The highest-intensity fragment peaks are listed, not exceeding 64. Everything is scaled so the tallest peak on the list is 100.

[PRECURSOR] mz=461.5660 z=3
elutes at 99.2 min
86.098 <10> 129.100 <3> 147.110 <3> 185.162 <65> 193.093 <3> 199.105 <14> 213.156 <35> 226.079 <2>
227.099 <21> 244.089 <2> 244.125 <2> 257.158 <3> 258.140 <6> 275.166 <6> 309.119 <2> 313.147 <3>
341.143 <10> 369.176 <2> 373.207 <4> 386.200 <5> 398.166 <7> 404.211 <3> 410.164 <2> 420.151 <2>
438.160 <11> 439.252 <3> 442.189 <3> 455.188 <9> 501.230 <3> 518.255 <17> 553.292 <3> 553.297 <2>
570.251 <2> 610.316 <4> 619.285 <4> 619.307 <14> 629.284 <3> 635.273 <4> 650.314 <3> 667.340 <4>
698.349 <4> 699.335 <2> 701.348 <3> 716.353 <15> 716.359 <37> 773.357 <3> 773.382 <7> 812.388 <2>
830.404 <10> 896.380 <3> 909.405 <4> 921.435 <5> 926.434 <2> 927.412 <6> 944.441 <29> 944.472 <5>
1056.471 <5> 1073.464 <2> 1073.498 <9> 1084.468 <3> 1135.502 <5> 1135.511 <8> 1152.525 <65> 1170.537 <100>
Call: LVPENGGPTNEQK, probability 99%
Modifications: none
Calculated monoisotopic mass: 1381.6838 Da
Mass error: -5.5 ppm
Explained intensity: 77%
Protein match: Probable tautomerase HP_0924 (HP_0924, O25581)
Protein's organism: Helicobacter pylori
Peak annotations:
1170.54: y11+
1152.53: y11-H2O+
185.16: a2+
716.36: y6+
213.16: b2+
944.44: y9+
518.26: y4+
619.31: y5+
341.14: internal PEN
86.10: immonium L/I
830.40: y8+
455.19: internal PENGG
1073.50: y10+
773.38: y7+
398.17: internal PENG
275.17: y2+
927.41: y9-NH3+
386.20: y3-H2O+
1056.47: y10-NH3+
610.32: b6+
667.34: b7+
698.35: y6-H2O+
404.21: y3+
257.16: y2-H2O+
129.10: y1-H2O+
313.15: internal PTN
501.23: y4-NH3+
650.31: b7-NH3+
439.25: b4+
442.19: internal PTNE
812.39: y8-H2O+
699.34: y6-NH3+
570.25: internal PTNEQ
926.43: y9-H2O+
553.30: b5+

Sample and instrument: Sample details: organism: Helicobacter pylori. The digestion used trypsin.